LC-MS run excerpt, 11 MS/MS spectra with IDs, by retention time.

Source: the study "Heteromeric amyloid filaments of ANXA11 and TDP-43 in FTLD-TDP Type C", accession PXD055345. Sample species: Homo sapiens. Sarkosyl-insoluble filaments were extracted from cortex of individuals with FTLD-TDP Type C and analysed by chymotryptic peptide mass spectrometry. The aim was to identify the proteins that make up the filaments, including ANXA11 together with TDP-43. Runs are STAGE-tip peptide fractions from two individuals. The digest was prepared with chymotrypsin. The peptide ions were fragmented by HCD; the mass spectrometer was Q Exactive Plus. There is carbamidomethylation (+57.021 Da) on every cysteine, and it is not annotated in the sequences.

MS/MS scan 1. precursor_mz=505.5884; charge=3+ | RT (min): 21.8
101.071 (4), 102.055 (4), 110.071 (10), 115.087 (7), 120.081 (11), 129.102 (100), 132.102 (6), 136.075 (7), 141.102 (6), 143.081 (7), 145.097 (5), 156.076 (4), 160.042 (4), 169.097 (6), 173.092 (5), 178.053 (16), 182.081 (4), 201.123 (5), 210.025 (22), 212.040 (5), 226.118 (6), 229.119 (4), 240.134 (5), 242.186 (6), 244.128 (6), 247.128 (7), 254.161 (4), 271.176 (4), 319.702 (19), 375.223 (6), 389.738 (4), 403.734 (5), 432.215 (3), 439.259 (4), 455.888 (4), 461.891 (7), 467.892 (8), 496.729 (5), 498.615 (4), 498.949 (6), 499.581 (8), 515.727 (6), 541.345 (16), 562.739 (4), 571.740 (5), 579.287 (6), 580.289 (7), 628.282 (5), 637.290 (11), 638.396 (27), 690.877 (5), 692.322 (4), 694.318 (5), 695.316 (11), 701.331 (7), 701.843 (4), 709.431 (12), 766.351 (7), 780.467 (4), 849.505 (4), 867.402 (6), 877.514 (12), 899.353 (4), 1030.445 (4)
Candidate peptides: {"LKKN(+0.98)HEEEMKDL": 0.95}
Fragment assignments: E immonium at 102.055 | H immonium at 110.071 | y1 at 132.102 | y2-H2O at 229.119 | b2 at 242.186 | y2 at 247.128 | y3 at 375.223 | b7-NH3++ at 432.215 | y11+++ at 467.892 | b8-NH3++ at 496.729 | prec-H2O+++ at 499.581 | y8++ at 515.727 | y10-H2O++ at 628.282 | y10++ at 637.290 | b11++ at 692.322 | y11++ at 701.331 | y8 at 1030.445

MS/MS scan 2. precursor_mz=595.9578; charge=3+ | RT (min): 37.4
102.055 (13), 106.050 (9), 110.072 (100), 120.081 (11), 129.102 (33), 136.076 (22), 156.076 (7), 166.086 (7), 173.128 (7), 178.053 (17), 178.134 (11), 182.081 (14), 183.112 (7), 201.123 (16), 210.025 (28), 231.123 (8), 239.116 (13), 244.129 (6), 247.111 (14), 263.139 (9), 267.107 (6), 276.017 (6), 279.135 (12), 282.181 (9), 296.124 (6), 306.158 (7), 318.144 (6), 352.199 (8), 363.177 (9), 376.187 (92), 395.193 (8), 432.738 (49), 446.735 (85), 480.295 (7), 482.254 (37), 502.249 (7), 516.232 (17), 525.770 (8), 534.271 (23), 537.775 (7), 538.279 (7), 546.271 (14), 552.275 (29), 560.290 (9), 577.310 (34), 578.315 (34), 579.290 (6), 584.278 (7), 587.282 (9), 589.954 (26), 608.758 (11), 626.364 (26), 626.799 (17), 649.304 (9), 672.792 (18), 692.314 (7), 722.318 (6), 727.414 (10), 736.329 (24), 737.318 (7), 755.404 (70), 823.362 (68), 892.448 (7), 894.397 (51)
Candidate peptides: {"IRNIEEHASSDVERM": 0.99}
Fragment assignments: E immonium at 102.055 | H immonium at 110.072 | int. EH at 267.107 | y2 at 306.158 | b7++ at 446.735 | b4-NH3 at 480.295 | b8++ at 482.254 | y9++ at 516.232 | b9++ at 525.770 | y4 at 534.271 | prec-H2O+++ at 589.954 | b5 at 626.364 | b11++ at 626.799 | a6 at 727.414 | y6 at 736.329 | b6 at 755.404 | y7 at 823.362 | y8 at 894.397

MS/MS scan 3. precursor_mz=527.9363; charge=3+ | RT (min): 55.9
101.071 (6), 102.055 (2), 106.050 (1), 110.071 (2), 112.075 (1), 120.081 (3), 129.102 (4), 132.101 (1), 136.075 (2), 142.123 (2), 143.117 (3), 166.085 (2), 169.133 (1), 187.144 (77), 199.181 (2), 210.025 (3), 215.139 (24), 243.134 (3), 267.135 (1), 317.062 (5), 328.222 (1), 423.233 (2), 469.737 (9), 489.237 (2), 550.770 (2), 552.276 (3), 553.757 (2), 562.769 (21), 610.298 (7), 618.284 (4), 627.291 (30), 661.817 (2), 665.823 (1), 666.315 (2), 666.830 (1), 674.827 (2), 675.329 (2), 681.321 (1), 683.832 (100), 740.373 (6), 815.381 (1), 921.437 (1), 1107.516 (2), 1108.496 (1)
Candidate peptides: {"TLLEGETREERTF with an M+1 precursor": 0.99}
Fragment assignments: E immonium at 102.055 | F immonium at 120.081 | y1 at 166.085 | a2 at 187.144 | b2 at 215.139 | int. LE at 243.134 | y2 at 267.135 | b3 at 328.222 | y3 at 423.233 | y7++ at 469.737 | y4 at 552.276 | y9++ at 562.769 | y10-H2O++ at 618.284 | y10++ at 627.291 | y11-H2O++ at 674.827 | y11-H2O++ isotope at 675.329 | y5 at 681.321 | y11++ at 683.832 | y12++ at 740.373 | y7-NH3 at 921.437

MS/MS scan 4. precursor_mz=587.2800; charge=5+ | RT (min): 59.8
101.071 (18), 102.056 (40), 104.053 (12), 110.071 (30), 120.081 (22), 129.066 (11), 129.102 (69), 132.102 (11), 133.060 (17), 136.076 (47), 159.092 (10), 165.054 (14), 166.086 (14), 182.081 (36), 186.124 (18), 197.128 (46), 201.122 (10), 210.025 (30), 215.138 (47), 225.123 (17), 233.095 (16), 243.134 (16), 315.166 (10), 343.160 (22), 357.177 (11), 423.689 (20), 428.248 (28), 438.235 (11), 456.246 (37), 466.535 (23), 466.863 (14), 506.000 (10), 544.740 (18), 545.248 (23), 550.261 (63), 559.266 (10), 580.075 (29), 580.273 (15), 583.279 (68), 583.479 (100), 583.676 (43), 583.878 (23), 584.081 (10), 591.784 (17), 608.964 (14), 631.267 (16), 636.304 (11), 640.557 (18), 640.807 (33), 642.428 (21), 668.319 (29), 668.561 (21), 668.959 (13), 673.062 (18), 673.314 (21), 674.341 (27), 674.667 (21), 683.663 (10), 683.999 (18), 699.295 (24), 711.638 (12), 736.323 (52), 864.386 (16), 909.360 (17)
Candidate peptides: {"ELEGKIKEWYEKHGN(+0.98)SHQGEPRDY with an M+2 precursor": 0.90}
Fragment assignments: Q immonium at 101.071 | a1 at 102.056 | H immonium at 110.071 | Y immonium at 136.076 | W immonium at 159.092 | y1 at 182.081 | int. GK at 186.124 | a2 at 215.138 | b2-H2O at 225.123 | b2 at 243.134 | int. EGK at 315.166 | y7-H2O++ at 423.689 | int. LEGK at 428.248 | y12+++ at 466.535 | y9++ at 544.740 | y4 at 550.261 | prec-H2O^5 at 583.279 | prec-NH3^5 at 583.479 | prec-NH3^5 isotope at 583.676 | prec-NH3^5 2nd isotope at 583.878 | prec-NH3^5 3rd isotope at 584.081 | y12++ at 699.295 | y17+++ at 711.638 | y6 at 736.323 | y7 at 864.386

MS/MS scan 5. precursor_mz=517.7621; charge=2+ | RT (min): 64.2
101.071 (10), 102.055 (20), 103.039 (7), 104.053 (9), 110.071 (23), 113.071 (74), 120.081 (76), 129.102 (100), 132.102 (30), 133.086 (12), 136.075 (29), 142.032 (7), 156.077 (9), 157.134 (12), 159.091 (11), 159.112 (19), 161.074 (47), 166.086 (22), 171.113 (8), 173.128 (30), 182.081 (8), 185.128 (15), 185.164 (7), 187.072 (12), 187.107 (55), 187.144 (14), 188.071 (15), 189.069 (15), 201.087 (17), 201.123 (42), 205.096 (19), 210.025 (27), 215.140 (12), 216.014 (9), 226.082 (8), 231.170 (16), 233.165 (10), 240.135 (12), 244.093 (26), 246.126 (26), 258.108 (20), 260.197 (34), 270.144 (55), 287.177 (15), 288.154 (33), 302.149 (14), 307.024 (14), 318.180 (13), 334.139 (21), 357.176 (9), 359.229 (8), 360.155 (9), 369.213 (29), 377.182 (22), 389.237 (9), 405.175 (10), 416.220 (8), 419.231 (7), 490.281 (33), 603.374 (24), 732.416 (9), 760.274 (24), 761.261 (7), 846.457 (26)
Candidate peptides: {"GMNEITEKL": 0.99}
Fragment assignments: E immonium at 102.055 | M immonium at 104.053 | y1 at 132.102 | a2 at 161.074 | b2 at 189.069 | y2 at 260.197 | y3 at 389.237 | y4 at 490.281 | y5 at 603.374 | y6 at 732.416 | y7 at 846.457

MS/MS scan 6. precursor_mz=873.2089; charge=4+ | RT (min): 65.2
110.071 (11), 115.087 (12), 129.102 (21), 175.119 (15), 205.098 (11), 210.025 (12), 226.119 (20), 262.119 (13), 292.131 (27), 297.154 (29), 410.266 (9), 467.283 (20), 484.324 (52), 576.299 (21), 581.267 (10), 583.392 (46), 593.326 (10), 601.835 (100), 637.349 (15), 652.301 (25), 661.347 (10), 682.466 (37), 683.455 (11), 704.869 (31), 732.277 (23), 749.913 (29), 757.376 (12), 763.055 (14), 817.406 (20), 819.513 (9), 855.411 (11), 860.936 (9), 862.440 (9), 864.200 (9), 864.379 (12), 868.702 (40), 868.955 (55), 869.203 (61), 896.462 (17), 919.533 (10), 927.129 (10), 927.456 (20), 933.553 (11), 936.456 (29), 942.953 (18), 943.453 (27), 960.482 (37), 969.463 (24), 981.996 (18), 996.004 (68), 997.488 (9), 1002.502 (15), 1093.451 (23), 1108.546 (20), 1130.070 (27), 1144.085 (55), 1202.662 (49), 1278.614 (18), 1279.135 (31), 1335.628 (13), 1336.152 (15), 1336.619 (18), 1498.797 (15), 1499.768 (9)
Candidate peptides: {"GRRVASGPSPGEGISPQSAQAPQAPGDNHVVPVLR with an M+1 precursor": 0.90}
Fragment assignments: H immonium at 110.071 | y1 at 175.119 | int. PQ at 226.119 | int. QAP at 297.154 | y7++ at 410.266 | y8++ at 467.283 | y4 at 484.324 | b12++ at 576.299 | y5 at 583.392 | y11-NH3++ at 593.326 | y11++ at 601.835 | y12++ at 637.349 | b14++ at 661.347 | y6 at 682.466 | b15++ at 704.869 | y14++ at 749.913 | b24+++ at 763.055 | y7 at 819.513 | b18++ at 860.936 | prec-NH3++++ at 868.702 | prec-NH3++++ isotope at 868.955 | prec-NH3++++ 2nd isotope at 869.203 | b19++ at 896.462 | y8 at 933.553 | b29+++ at 936.456 | b20++ at 960.482 | b30+++ at 969.463 | b21++ at 996.004 | b31+++ at 1002.502 | b23++ at 1108.546 | b24++ at 1144.085 | y11 at 1202.662 | b27++ at 1278.614 | b28++ at 1335.628 | y14 at 1498.797

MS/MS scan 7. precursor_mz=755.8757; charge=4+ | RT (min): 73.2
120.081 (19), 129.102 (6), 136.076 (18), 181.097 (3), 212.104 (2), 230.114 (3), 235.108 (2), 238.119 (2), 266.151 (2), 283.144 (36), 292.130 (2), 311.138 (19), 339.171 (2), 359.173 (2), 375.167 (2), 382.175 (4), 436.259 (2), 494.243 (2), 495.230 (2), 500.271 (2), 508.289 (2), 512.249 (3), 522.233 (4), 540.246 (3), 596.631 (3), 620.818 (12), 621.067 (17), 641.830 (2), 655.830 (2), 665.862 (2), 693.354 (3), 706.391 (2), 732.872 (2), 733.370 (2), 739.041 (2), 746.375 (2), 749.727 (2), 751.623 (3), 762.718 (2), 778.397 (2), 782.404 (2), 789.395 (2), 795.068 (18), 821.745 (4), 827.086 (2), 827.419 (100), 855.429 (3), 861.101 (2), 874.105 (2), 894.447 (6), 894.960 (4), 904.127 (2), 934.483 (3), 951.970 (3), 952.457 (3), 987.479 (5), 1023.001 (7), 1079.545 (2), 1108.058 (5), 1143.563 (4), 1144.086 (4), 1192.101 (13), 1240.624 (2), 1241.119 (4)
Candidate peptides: {"FYAGTPPAGLAADSHVKICQRAEGAERF with an M+1 precursor": 0.99}
Fragment assignments: F immonium at 120.081 | Y immonium at 136.076 | int. AGT-H2O at 212.104 | int. AGT at 230.114 | int. YA at 235.108 | int. PPA at 266.151 | a2 at 283.144 | int. YAG at 292.130 | b2 at 311.138 | b3 at 382.175 | a5 at 512.249 | b5-H2O at 522.233 | b5 at 540.246 | y15+++ at 596.631 | y12++ at 732.872 | y12++ isotope at 733.370 | y20+++ at 739.041 | y21+++ at 762.718 | y13++ at 782.404 | y22+++ at 795.068 | y23+++ at 827.419 | y24+++ at 861.101 | y15++ at 894.447 | y16++ at 951.970 | y17++ at 987.479 | y18++ at 1023.001 | y19++ at 1079.545 | y20++ at 1108.058 | y21++ at 1143.563 | y22++ at 1192.101 | y23++ at 1240.624 | y23++ isotope at 1241.119

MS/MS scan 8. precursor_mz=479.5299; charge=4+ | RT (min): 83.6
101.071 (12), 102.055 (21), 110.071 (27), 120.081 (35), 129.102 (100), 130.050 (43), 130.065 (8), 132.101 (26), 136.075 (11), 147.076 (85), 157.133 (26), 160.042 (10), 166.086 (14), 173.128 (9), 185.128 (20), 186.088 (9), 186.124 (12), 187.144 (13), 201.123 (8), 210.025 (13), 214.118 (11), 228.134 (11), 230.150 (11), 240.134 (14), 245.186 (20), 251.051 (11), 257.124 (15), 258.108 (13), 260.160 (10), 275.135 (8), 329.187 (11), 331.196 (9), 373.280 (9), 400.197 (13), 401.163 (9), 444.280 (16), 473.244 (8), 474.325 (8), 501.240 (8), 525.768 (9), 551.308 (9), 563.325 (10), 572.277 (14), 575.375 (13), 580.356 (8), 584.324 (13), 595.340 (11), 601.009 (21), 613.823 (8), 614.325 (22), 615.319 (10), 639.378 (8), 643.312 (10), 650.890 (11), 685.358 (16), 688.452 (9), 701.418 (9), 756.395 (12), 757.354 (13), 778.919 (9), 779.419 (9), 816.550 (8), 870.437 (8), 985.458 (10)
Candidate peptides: {"LNRTEAANVEKITTKLL with an M+1 precursor": 0.99}
Fragment assignments: E immonium at 102.055 | y1 at 132.101 | y3++ at 187.144 | b2 at 228.134 | y2 at 245.186 | int. AAN at 257.124 | int. TTK at 331.196 | y3 at 373.280 | int. KITT at 444.280 | y4 at 474.325 | int. NRTE at 501.240 | y5 at 575.375 | y16+++ at 601.009 | b11++ at 613.823 | b5 at 614.325 | y12++ at 650.890 | b6 at 685.358 | y6 at 688.452 | b7 at 756.395 | y7 at 816.550 | b8 at 870.437

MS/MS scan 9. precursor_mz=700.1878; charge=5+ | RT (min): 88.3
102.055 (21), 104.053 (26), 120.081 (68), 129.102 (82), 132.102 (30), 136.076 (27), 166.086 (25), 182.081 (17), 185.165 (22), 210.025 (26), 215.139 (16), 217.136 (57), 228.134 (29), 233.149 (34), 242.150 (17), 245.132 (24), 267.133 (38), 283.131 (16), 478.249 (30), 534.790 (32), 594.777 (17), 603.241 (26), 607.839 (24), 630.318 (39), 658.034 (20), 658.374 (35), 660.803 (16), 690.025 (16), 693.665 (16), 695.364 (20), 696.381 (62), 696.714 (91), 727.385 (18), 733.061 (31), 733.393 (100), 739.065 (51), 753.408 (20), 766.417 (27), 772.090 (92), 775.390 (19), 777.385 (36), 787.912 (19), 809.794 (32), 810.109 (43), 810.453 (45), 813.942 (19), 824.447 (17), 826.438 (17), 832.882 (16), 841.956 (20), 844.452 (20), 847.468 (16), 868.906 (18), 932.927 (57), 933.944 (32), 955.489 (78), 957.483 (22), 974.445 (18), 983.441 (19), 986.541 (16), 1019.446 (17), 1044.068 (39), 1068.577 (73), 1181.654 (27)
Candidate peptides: {"MLNKPIEEIIVQN(+0.98)GKVIGVKSEGEIARCKQL with an M+2 precursor": 0.90}
Fragment assignments: E immonium at 102.055 | M immonium at 104.053 | y1 at 132.102 | a2 at 217.136 | y2-H2O at 242.150 | b2 at 245.132 | b8++ at 478.249 | b9++ at 534.790 | y18+++ at 658.034 | y18+++ isotope at 658.374 | y19+++ at 696.381 | y19+++ isotope at 696.714 | y20+++ at 739.065 | b13-H2O++ at 753.408 | y21+++ at 772.090 | y14++ at 787.912 | y22+++ at 809.794 | b7 at 826.438 | y15++ at 844.452 | y23+++ at 847.468 | b8 at 955.489 | y18++ at 986.541 | y19++ at 1044.068 | b9 at 1068.577 | b10 at 1181.654

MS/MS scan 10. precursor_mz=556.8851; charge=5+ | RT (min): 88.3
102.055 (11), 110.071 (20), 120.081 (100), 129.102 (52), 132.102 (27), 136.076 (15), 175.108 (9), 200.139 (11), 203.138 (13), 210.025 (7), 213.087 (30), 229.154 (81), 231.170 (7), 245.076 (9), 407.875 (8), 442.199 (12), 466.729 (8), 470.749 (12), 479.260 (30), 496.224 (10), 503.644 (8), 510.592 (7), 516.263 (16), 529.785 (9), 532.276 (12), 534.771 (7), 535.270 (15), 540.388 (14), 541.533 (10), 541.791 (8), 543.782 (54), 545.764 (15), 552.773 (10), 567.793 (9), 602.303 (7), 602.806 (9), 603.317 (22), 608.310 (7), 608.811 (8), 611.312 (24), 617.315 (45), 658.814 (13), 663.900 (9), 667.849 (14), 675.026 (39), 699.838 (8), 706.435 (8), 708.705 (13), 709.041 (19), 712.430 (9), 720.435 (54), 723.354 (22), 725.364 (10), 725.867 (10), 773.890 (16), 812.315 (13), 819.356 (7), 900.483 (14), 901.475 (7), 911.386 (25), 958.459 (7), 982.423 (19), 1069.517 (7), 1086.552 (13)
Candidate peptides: {"KLRFPAEDEFPDLSAHNNHMAKVL with an M+1 precursor": 0.90}
Fragment assignments: E immonium at 102.055 | H immonium at 110.071 | F immonium at 120.081 | y1 at 132.102 | int. AK at 200.139 | int. PD at 213.087 | y2 at 231.170 | int. ED at 245.076 | y11+++ at 407.875 | b8-NH3++ at 470.749 | b8++ at 479.260 | y14+++ at 516.263 | y9++ at 532.276 | b9-H2O++ at 534.771 | b9-NH3++ at 535.270 | b9++ at 543.782 | y10++ at 567.793 | y11-H2O++ at 602.303 | y11-H2O++ isotope at 602.806 | y11++ at 611.312 | b10++ at 617.315 | y12++ at 667.849 | b12++ at 723.354 | y13++ at 725.364 | y13++ isotope at 725.867 | y14++ at 773.890 | b9 at 1086.552

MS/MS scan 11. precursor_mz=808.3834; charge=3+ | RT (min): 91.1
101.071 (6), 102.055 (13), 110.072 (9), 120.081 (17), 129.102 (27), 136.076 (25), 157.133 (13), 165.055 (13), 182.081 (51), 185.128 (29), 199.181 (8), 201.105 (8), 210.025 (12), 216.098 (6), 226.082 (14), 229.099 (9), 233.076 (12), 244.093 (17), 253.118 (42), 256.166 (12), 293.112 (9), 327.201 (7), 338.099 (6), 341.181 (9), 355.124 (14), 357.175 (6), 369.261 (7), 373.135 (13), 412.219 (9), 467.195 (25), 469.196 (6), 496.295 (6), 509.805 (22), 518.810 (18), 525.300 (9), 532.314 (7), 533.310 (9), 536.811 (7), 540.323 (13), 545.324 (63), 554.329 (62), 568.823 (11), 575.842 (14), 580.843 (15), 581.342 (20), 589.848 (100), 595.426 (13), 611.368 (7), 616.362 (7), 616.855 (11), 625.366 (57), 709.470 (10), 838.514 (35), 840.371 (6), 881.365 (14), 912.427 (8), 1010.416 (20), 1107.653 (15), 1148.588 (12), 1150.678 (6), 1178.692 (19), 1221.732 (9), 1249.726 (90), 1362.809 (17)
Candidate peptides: {"ENELITKLDQEVEGGRGDEQY with an M+1 precursor": 0.90}
Fragment assignments: Q immonium at 101.071 | a1 at 102.055 | Y immonium at 136.076 | y1 at 182.081 | a2 at 216.098 | b2-H2O at 226.082 | b2 at 244.093 | y2-NH3 at 293.112 | b3-H2O at 355.124 | b3 at 373.135 | b4-NH3 at 469.196 | y16++ at 912.427 | y9 at 1010.416